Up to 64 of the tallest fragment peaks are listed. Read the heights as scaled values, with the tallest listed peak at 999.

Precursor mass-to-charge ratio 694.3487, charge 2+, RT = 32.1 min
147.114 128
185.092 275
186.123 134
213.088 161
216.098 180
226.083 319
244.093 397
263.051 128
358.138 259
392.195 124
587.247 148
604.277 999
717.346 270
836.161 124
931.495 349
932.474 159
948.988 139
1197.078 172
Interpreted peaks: [(147.11, "y1 +K"), (392.20, "y3 +MN"), (604.28, "y5 +PD"), (717.35, "y6 +L"), (931.50, "y8 +TL"), (244.09, "b2 +NE"), (358.14, "b3 +N"), (587.25, "y5-NH3"), (226.08, "b2-H2O"), (216.10, "a2"), (185.09, "internal-PD-CO"), (213.09, "internal-PD")]
Possible identities: {"NENVTLLPDMNK": "99%"}
Chemical formula: C58H98N16O21S
Calculated monoisotopic mass: 1386.6813 Da
Explained intensity: 81%
Observed mass: 1386.683 Da

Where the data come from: Sample details: organism: Plasmodium falciparum. The sample was digested using trypsin. The experiment used HCD for fragmentation.